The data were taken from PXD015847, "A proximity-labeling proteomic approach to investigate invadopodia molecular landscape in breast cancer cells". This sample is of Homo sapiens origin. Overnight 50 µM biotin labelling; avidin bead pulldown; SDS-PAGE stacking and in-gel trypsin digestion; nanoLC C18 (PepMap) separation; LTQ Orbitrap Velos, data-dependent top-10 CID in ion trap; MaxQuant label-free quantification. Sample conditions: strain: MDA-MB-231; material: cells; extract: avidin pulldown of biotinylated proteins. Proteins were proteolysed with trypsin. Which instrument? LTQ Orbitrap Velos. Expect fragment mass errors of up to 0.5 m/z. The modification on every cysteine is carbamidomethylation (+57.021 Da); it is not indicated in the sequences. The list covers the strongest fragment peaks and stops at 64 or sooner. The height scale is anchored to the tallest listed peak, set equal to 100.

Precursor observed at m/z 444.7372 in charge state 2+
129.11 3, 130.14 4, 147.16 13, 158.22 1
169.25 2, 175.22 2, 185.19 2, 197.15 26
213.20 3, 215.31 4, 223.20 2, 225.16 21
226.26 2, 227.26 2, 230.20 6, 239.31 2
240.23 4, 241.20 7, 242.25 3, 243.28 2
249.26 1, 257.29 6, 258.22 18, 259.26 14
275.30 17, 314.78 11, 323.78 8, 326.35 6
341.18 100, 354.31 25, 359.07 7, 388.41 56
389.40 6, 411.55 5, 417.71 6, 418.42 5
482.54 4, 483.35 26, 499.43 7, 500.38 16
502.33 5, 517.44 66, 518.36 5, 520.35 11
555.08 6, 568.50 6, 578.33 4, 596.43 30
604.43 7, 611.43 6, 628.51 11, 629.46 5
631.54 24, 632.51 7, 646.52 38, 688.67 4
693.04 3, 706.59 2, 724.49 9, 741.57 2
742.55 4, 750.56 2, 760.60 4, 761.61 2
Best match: unknown
Neutral mass: 887.460 Da